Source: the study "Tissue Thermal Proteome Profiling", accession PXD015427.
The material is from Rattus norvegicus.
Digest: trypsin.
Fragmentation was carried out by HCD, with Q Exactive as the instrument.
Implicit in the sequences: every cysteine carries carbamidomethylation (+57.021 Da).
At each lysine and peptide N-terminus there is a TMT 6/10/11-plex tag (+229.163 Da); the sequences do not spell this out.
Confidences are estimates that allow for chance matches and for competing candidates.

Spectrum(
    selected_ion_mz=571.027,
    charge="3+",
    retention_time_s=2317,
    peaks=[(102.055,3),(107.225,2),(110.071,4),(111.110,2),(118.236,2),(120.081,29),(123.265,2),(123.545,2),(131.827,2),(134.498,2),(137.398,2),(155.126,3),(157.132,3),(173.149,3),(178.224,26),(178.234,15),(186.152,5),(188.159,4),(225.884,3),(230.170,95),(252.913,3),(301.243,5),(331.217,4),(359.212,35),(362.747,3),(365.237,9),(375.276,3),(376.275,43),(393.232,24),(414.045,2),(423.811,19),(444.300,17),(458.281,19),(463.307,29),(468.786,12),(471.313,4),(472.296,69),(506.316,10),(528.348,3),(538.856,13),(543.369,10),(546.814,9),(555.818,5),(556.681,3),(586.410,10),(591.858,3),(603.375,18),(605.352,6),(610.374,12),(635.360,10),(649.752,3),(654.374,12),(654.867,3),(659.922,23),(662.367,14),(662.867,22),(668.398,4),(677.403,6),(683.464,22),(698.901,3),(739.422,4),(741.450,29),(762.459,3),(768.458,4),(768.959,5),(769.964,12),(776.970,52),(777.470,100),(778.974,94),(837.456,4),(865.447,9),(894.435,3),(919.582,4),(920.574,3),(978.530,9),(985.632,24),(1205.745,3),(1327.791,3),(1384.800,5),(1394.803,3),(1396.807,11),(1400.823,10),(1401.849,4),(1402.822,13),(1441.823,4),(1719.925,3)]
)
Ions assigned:
102.055  imm. E
230.170  cleaved tag
365.237  a1
376.275  y1
393.232  b1
423.811  y3++
506.316  b2
538.856  y5++
603.375  y6++
635.360  b3
659.922  y7++
668.398  b7++
837.456  a5
865.447  b5
978.530  b6
1205.745  y6
Proposed sequence: YIETELKK, 0.98
Elemental formula: C71[13C]12H138N13[15N]3O21; Monoisotopic mass: 1710.0536 Da; Matched intensity: 26%; Bonds covered: 6 of 7; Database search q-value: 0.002; Species: Rattus norvegicus; Precursor neutral mass: 1710.059 Da